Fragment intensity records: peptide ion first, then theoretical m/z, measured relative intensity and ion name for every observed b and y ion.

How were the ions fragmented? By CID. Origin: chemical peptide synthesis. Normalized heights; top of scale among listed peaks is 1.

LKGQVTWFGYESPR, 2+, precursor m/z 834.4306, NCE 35
{242.19, 0.025} (b2)
{272.17, 0.035} (y2)
{299.21, 0.025} (b3)
{359.20, 0.165} (y3)
{407.23, 0.015} (b7^2)
{427.27, 0.039} (b4)
{428.20, 0.026} (y7^2)
{480.77, 0.007} (b8^2)
{488.25, 0.094} (y4)
{509.28, 0.064} (b9^2)
{521.24, 0.005} (y8^2)
{526.33, 0.137} (b5)
{571.77, 0.005} (y9^2)
{621.30, 0.010} (y10^2)
{627.38, 0.121} (b6)
{651.31, 0.141} (y5)
{655.33, 0.016} (b11^2)
{685.33, 0.042} (y11^2)
{698.85, 0.013} (b12^2)
{708.33, 0.506} (y6)
{713.84, 0.028} (y12^2)
{747.37, 0.016} (b13^2)
{777.89, 0.338} (y13^2)
{813.46, 0.227} (b7)
{855.40, 0.576} (y7)
{960.53, 0.212} (b8)
{1017.55, 0.053} (b9)
{1041.48, 0.527} (y8)
{1142.53, 1.000} (y9)
{1180.61, 0.082} (b10)
{1241.59, 0.334} (y10)
{1309.66, 0.133} (b11)
{1369.65, 0.064} (y11)
{1396.69, 0.052} (b12)
{1426.68, 0.673} (y12)
{1493.74, 0.022} (b13)

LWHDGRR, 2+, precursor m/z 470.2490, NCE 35
{175.12, 0.479} (y1)
{252.14, 0.028} (y4^2)
{276.63, 0.018} (b4^2)
{300.17, 0.171} (b2)
{305.14, 0.014} (b5^2)
{320.67, 0.932} (y5^2)
{331.22, 0.030} (y2)
{388.24, 1.000} (y3)
{413.71, 0.392} (y6^2)
{437.23, 0.305} (b3)
{503.27, 0.122} (y4)
{552.26, 0.968} (b4)
{609.28, 0.022} (b5)
{640.33, 0.061} (y5)
{765.38, 0.434} (b6)
{826.41, 0.008} (y6)

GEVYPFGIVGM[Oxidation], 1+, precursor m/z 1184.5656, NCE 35
{435.23, 0.008} (y4)
{449.20, 0.007} (b4)
{492.25, 0.051} (y5)
{546.26, 0.005} (b5)
{639.32, 0.012} (y6)
{693.32, 0.044} (b6)
{736.37, 1.000} (y7)
{750.35, 0.049} (b7)
{863.43, 0.537} (b8)
{899.43, 0.357} (y8)
{962.50, 0.768} (b9)
{998.50, 0.055} (y9)
{1019.52, 0.287} (b10)
{1127.54, 0.001} (y10)

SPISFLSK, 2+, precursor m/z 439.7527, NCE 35
{147.11, 0.017} (y1)
{185.09, 0.188} (b2)
{234.14, 0.096} (y2)
{247.65, 0.001} (y4^2)
{298.18, 0.151} (b3)
{347.71, 0.181} (y6^2)
{385.21, 0.056} (b4)
{396.24, 1.000} (y7^2)
{494.30, 0.182} (y4)
{532.28, 0.012} (b5)
{581.33, 0.866} (y5)
{645.36, 0.053} (b6)
{694.41, 0.726} (y6)
{732.39, 0.016} (b7)
{791.47, 0.031} (y7)

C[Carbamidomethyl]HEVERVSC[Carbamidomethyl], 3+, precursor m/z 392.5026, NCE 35
{179.05, 0.224} (y1)
{214.07, 0.002} (b3^2)
{261.13, 0.002} (y4^2)
{263.61, 0.033} (b4^2)
{266.08, 0.121} (y2)
{298.10, 0.019} (b2)
{325.65, 0.012} (y5^2)
{328.13, 0.071} (b5^2)
{365.15, 0.053} (y3)
{375.18, 0.055} (y6^2)
{406.18, 0.098} (b6^2)
{427.14, 0.016} (b3)
{455.71, 0.370} (b7^2)
{499.23, 1.000} (b8^2)
{508.23, 0.167} (y8^2)
{521.25, 0.074} (y4)
{526.21, 0.038} (b4)
{650.29, 0.051} (y5)
{655.25, 0.004} (b5)
{811.35, 0.001} (b6)
{878.40, 0.001} (y7)
{910.42, 0.001} (b7)

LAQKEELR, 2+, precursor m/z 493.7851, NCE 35
{175.12, 0.130} (y1)
{185.13, 0.142} (b2)
{221.14, 0.002} (b4^2)
{273.65, 0.003} (y4^2)
{285.67, 0.015} (b5^2)
{288.20, 0.348} (y2)
{313.19, 0.150} (b3)
{337.70, 0.038} (y5^2)
{350.19, 0.014} (b6^2)
{401.72, 0.411} (y6^2)
{406.73, 0.018} (b7^2)
{417.25, 0.284} (y3)
{437.24, 0.896} (y7^2)
{441.28, 0.077} (b4)
{546.29, 1.000} (y4)
{570.32, 0.164} (b5)
{674.38, 0.951} (y5)
{699.37, 0.208} (b6)
{802.44, 0.296} (y6)
{812.45, 0.184} (b7)
{873.48, 0.090} (y7)